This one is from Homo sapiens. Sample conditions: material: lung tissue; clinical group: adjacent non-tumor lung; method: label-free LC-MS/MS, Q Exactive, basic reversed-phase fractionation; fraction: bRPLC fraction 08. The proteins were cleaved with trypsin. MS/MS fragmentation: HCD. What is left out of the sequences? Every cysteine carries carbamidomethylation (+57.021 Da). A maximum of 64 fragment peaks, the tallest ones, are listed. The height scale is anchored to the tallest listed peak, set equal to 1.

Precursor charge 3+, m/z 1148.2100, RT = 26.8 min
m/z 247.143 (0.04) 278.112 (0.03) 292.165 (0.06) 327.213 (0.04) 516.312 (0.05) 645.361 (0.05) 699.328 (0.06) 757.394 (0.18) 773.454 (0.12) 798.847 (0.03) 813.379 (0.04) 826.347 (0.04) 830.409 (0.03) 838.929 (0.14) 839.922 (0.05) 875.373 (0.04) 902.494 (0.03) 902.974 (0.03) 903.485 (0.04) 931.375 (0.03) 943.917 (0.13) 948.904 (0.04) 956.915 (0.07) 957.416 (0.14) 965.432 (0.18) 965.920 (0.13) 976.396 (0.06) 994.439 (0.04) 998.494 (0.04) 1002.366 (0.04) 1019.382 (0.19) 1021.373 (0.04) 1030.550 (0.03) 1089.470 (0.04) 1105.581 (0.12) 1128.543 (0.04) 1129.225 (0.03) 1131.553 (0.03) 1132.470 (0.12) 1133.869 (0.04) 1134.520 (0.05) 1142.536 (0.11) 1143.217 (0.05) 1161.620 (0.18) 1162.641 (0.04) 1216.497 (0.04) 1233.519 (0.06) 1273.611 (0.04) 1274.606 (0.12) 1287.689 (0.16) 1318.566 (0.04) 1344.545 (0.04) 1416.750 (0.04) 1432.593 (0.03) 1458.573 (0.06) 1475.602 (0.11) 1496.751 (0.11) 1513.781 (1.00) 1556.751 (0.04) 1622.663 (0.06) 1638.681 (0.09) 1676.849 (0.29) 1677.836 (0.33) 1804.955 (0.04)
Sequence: [+43.0058]-GVGSDRCEDITQNYKYPEGSLQEKEVLER
Est. probability: 99%
Competing matches: nothing close
Elemental formula: C144H228N42O54S
Calculated mass: 3441.6107 Da
Matched intensity: 63%
Protein match: Protein 4.2 (EPB42, P16452)
Taxon: Homo sapiens
Neutral mass: 3441.608 Da
Order not fixed by the main ion series: G1-D9, Q12-N13, G19-L21, V26-R29
Fragment annotation:
* 278.112 = int. NY
* 292.165 = int. YK
* 516.312 = y4
* 645.361 = y5
* 757.394 = y13 2+
* 773.454 = y6
* 830.409 = y14-NH3 2+
* 838.929 = y14 2+
* 875.373 = b15-NH3 2+
* 902.494 = y7
* 902.974 = y15 2+
* 956.915 = b16-NH3 2+
* 957.416 = b16-NH3 2+ isotope
* 965.432 = b16 2+
* 1002.366 = b9-NH3
* 1019.382 = b9
* 1030.550 = y8
* 1132.470 = b10
* 1142.536 = p-NH3 3+
* 1216.497 = b11-NH3
* 1233.519 = b11
* 1287.689 = y11
* 1344.545 = b12-NH3
* 1416.750 = y12
* 1458.573 = b13-NH3
* 1475.602 = b13
* 1496.751 = y13-NH3
* 1513.781 = y13
* 1638.681 = b14
* 1676.849 = y14
* 1804.955 = y15